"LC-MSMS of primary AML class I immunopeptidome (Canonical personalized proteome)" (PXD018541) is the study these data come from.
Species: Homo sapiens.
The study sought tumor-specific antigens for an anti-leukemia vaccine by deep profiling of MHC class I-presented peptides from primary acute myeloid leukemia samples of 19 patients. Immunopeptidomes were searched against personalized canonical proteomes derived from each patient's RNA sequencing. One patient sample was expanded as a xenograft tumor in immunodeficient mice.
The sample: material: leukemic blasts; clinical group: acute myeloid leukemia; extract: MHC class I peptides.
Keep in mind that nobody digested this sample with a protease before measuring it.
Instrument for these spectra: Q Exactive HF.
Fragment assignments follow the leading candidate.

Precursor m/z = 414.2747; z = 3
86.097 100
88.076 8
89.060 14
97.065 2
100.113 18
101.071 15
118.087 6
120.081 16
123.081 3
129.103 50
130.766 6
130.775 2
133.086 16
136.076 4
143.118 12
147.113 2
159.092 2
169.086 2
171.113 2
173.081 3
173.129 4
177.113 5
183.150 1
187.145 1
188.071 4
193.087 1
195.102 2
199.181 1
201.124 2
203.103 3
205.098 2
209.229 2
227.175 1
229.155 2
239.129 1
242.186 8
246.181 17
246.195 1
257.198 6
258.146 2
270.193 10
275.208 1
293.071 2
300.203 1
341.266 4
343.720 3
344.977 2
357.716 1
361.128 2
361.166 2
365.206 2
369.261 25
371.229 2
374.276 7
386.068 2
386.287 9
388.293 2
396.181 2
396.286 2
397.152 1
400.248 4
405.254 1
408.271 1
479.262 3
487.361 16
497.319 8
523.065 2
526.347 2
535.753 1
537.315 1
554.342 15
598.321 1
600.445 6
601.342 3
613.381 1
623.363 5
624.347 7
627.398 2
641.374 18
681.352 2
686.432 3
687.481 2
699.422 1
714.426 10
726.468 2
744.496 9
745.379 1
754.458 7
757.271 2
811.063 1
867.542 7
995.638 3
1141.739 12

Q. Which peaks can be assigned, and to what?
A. 118.087 = y1+ | 246.181 = y2+ | 374.276 = y3+ | 487.361 = y4+ | 600.445 = y5+ | 687.481 = y6+ | 744.496 = y7+ | 270.193 = b2+ | 369.261 = b3+ | 497.319 = b4+ | 554.342 = b5+ | 641.374 = b6+ | 754.458 = b7+ | 867.542 = b8+ | 995.638 = b9+ | 229.155 = y2-NH3+ | 537.315 = b5-NH3+ | 623.363 = b6-H2O+ | 624.347 = b6-NH3+ | 341.266 = a3+ | 526.347 = a5+ | 613.381 = a6+ | 726.468 = a7+ | 408.271 = precursor-H2O+++ | 173.129 = int. SI-CO | 199.181 = int. IL-CO | 201.124 = int. SI | 227.175 = int. IL | 242.186 = int. LK | 257.198 = int. KK | 258.146 = int. GSI | 371.229 = int. GSIL | 86.097 = imm L/I | 101.071 = imm Q

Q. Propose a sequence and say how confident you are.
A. RLVQGSILKKV
Estimated confidence: 99%

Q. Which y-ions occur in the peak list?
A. y1, y2, y3, y4, y5, y6 and y7.